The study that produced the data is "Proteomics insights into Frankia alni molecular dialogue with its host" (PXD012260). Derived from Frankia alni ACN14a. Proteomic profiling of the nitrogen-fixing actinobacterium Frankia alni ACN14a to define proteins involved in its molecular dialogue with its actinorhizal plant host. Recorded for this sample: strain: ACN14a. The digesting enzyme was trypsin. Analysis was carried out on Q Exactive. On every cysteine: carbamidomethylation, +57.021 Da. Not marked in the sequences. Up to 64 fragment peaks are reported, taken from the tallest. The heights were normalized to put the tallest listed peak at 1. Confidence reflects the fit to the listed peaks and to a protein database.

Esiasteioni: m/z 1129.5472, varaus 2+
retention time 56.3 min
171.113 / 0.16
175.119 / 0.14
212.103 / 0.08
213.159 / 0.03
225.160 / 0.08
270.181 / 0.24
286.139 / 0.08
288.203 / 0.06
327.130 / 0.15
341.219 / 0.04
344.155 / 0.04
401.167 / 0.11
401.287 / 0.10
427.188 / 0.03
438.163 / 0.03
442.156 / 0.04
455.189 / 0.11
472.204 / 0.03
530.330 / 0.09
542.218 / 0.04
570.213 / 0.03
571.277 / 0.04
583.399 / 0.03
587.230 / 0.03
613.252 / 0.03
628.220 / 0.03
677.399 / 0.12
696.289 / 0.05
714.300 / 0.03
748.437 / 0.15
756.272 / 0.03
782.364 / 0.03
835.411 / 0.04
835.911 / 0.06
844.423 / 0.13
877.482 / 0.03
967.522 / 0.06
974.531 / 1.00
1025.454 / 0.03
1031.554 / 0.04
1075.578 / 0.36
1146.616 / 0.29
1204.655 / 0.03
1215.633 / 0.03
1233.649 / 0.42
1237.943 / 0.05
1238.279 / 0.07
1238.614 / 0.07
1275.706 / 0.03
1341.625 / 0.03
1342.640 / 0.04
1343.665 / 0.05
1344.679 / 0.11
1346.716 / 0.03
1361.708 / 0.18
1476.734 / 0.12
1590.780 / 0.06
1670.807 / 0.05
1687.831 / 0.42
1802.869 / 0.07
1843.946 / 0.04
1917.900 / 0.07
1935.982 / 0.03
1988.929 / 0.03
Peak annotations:
- y1, 175.119
- y2, 288.203
- y3, 401.287
- y4, 530.330
- y5, 677.399
- y6, 748.437
- y7, 877.482
- y8, 974.531
- y9, 1075.578
- y10, 1146.616
- y11, 1233.649
- y12, 1361.708
- y13, 1476.734
- y14, 1590.780
- y15, 1687.831
- y15 2+, 844.423
- y16, 1802.869
- y17, 1917.900
- y18, 1988.929
- b2, 171.113
- b3, 270.181
- b4, 341.219
- b6, 571.277
- b8, 782.364
- b10, 1025.454
- y11-H2O, 1215.633
- y12-NH3, 1344.679
- y15-NH3, 1670.807
- y15-H2O 2+, 835.411
- y15-NH3 2+, 835.911
- int. PN, 212.103
- int. LV, 213.159
- int. VAD, 286.139
- int. DPN, 327.130
- int. VADD, 401.167
- int. DDPN, 442.156
- int. PNDQ, 455.189
- int. PNDQS, 542.218
Top hit: GLVADDPNDQSATPEAFELLR [0.99]
Chemical formula: C97H152N26O36 | Theoretical neutral mass: 2257.0863 Da | From protein: Serine/threonine protein phosphatase (FRAAL0280, Q0RTY8) | Observed mass: 2257.080 Da